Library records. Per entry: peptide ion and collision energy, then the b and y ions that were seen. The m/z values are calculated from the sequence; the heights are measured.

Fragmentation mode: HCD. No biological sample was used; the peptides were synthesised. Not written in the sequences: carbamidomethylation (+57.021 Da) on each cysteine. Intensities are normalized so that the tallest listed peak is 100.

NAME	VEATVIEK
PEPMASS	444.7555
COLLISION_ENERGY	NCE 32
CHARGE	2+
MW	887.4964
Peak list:
660.393 [100] y6
229.118 [68] b2
789.435 [51] y7
389.239 [47] y3
276.155 [36] y2
147.113 [21] y1
589.356 [19] y5
401.203 [17] b4
488.308 [15] y4
300.155 [5] b3
500.271 [1] b5
//

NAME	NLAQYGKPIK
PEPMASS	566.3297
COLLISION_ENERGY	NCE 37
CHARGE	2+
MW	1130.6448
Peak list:
357.250 [100] y3
228.134 [99] b2
904.525 [55] y8
705.429 [45] y6
299.171 [40] b3
147.113 [32] y1
542.366 [30] y5
833.488 [14] y7
485.345 [10] y4
260.197 [9] y2
452.766 [7] y8++
427.230 [5] b4
509.308 [3] y9++
353.218 [2] y6++
417.248 [2] y7++
590.293 [2] b5
1017.609 [1] y9
//

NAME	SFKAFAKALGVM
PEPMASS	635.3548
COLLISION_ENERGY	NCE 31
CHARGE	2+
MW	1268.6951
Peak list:
518.305 [100] y10++
907.507 [88] y9
434.240 [81] b4
150.058 [77] y1
836.470 [75] y8
689.401 [47] y7
560.829 [44] b11++
235.108 [35] b2
1035.602 [35] y10
581.308 [31] b5
652.345 [29] b6
249.127 [28] y2
1021.583 [25] b10
618.364 [23] y6
964.561 [22] b9
490.269 [20] y5
363.203 [16] b3
511.295 [16] b10++
851.477 [16] b8
1120.651 [16] b11
780.440 [15] b7
591.839 [11] y11++
482.784 [9] b9++
306.148 [8] y3
426.242 [7] b8++
//

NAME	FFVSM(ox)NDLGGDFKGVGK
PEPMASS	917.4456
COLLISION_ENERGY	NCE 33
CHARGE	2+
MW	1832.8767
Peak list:
295.144 [100] b2
864.457 [56] y9
204.134 [43] y2
360.224 [40] y4
635.388 [32] y6
977.541 [32] y10
488.319 [17] y5
1092.568 [17] y11
1206.611 [15] y12
394.213 [11] b3
147.113 [7] y1
720.843 [7] y14++
750.414 [6] y7
807.436 [6] y8
1440.679 [6] y14
303.203 [4] y3
677.327 [4] y13++
//

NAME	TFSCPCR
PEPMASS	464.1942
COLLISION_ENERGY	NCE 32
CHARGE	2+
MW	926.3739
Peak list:
679.265 [100] y5
432.202 [49] y3
592.233 [22] y4
249.123 [20] b2
175.119 [10] y1
826.333 [6] y6
593.239 [4] b5
336.155 [3] b3
296.620 [2] y4++
//

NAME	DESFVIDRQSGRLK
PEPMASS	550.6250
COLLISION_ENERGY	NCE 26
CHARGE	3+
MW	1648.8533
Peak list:
703.399 [100] y12++
586.349 [39] y10++
659.883 [32] y11++
536.815 [28] y9++
245.077 [27] b2
332.109 [8] b3
480.273 [7] y8++
422.759 [5] y7++
479.177 [2] b4
578.246 [2] b5
//